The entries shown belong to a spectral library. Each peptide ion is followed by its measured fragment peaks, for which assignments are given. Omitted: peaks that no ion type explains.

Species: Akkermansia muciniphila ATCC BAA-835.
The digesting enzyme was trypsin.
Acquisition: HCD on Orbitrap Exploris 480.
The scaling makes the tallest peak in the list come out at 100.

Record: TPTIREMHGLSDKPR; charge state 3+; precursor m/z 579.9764
110.071	41	imm H
171.113	20	a2
175.119	9	y1
199.108	11	b2
269.105	3	int. MH
272.172	8	y2
301.667	3	y5^2
358.212	2	y6^2
386.719	12	y7^2
400.267	52	y3
415.215	3	b7^2
455.248	19	y8^2
474.739	6	b8-H2O^2
483.745	24	b8^2
503.251	10	b9-H2O^2
512.256	41	b9^2
513.942	8	y13^3
515.294	11	y4
520.769	11	y9^2
546.291	100	y14^3
568.798	12	b10^2
573.970	34	p-H2O^3
597.331	2	int. PTIRE
602.326	55	y5
612.315	5	b11^2
654.832	2	y11-NH3^2
660.823	4	b12-H2O^2
663.339	9	y11^2
669.828	19	b12^2
698.382	13	b6
711.370	3	y12-NH3^2
715.410	23	y6
719.883	14	y12^2
728.376	5	int. PTIREM
733.872	3	b13^2
754.423	2	y7-H2O
761.402	4	y13-H2O^2
761.893	11	y13-NH3^2
770.408	69	y13^2
772.432	79	y7
782.397	3	b14^2
801.430	8	a7
809.935	2	y14-H2O^2
810.417	5	y14-NH3^2
818.932	31	y14^2
829.425	28	b7
909.493	8	y8
966.482	8	b8
1023.502	3	b9
Confidence: almost certain

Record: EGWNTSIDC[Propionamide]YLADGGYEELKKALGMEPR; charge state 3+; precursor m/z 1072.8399
136.076	44	imm Y
159.092	100	imm W
175.119	15	y1
272.173	62	y2
355.142	16	b3-H2O
373.151	18	b3
469.184	14	b4-H2O
487.195	15	b4
570.231	35	b5-H2O
588.238	11	b5
589.276	31	y5
702.360	19	y6
773.397	32	y7
839.443	35	y15^2
901.497	32	y8
932.474	29	y17^2
932.971	49	y17^2+i
989.008	20	y18^2
1061.526	15	y19-H2O^2
1070.554	15	y19^2
1157.574	14	y20^2
1158.080	36	y20^2+i
1158.574	73	y20^2+2i
Confidence: highly likely

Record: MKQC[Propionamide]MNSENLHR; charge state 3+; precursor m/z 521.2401
101.071	10	imm Q
102.055	16	imm E
104.053	72	imm M
110.071	16	imm H
112.087	4	imm R-NH3
156.593	7	y2^2
175.119	52	y1
189.088	4	int. SE-CO
202.082	4	int. NS
213.135	5	y3^2
217.081	4	int. SE
243.115	5	b2-NH3
246.091	4	int. MN
260.143	20	b2
270.157	5	y4^2
275.117	7	int. QC[Propionamide]-CO
278.097	4	int. C[Propionamide]M-CO
295.151	7	y2-NH3
303.112	11	int. QC[Propionamide]
306.091	5	int. C[Propionamide]M
312.178	50	y2
325.673	4	y5-H2O^2
331.125	4	int. NSE
370.188	4	b3-H2O
378.195	10	y6^2
388.202	18	b3
420.137	4	int. C[Propionamide]MN
425.262	34	y3
426.704	5	y7-NH3^2
439.172	4	b7-NH3^2
447.684	5	b7^2
477.558	5	y11^3
477.892	6	y11^3+i
492.224	4	y8-NH3^2
500.736	5	y8^2
515.562	10	p-NH3^3
515.896	11	p-NH3^3+i
539.305	100	y4
562.246	17	b4
579.245	10	y9-NH3^2
587.756	13	y9^2
642.782	29	y10-H2O^2
643.280	44	y10-NH3^2
650.337	9	y5-H2O
651.787	8	y10^2
668.348	41	y5
693.291	9	b5
706.827	4	y11-H2O^2
707.326	13	y11-NH3^2
715.835	22	y11^2
737.370	7	y6-H2O
738.355	9	y6-NH3
755.380	58	y6
807.328	7	b6
851.412	5	y7-H2O
852.398	15	y7-NH3
869.423	42	y7
876.348	4	b7-H2O
877.342	4	b7-NH3
894.367	5	b7
983.439	7	y8-NH3
1000.464	21	y8
1137.454	4	b9
1174.513	11	y9
Confidence: highly likely

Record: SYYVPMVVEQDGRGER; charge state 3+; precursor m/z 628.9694
136.076	25	imm Y
171.149	11	int. VV-CO
175.119	5	y1
199.144	6	int. VV
201.104	3	int. PM-CO
223.108	37	a2
229.100	5	int. PM
235.144	5	int. YV-CO
251.103	21	b2
263.138	1	int. YV
287.657	2	y5^2
327.133	1	int. YY
328.169	5	int. VPM
361.182	1	y3
409.198	1	y7^2
414.166	18	b3
427.237	2	int. VPMV
473.722	1	y8^2
485.236	1	a4
513.232	1	b4
523.254	3	y9^2
556.280	2	int. PMVVE
557.279	2	y5-NH3
572.789	6	y10^2
574.306	7	y5
638.310	5	y11^2
677.830	3	y12-H2O^2
678.324	6	y12-NH3^2
686.835	100	y12^2
736.370	18	y13^2
817.902	31	y14^2
929.411	2	y8-NH3
1028.479	2	y9-NH3
1127.543	3	y10-NH3
1258.584	1	y11-NH3
Confidence: almost certain